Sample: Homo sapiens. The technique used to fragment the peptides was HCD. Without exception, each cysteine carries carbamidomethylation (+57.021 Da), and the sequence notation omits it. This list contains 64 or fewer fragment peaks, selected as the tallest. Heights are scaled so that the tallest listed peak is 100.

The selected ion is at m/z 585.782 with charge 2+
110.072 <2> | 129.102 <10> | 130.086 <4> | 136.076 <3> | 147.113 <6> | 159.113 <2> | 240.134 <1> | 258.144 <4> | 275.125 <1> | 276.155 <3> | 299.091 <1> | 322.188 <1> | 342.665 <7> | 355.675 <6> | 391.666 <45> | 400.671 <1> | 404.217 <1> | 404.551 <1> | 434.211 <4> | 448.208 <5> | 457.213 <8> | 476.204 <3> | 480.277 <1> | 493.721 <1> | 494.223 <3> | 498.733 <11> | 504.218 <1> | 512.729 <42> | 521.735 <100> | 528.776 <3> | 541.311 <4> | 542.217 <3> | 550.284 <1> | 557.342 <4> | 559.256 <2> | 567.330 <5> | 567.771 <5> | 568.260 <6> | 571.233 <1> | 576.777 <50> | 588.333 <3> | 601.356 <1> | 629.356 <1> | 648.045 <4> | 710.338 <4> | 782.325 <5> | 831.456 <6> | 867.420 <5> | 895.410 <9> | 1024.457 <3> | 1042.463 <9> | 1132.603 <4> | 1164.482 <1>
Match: Q[Deamidated]FIDYIQDK [15%]; or QFIDYIQ[Deamidated]DK [10%]
The peaks do not settle the modification site.
Precursor neutral mass: 1169.549 Da
Peak annotations (first sequence): 147.113 is y1 | 1024.457 is b8 | 129.102 is y1-H2O | 130.086 is y1-NH3 | 576.777 is parent-H2O++ | 136.076 is imm. Y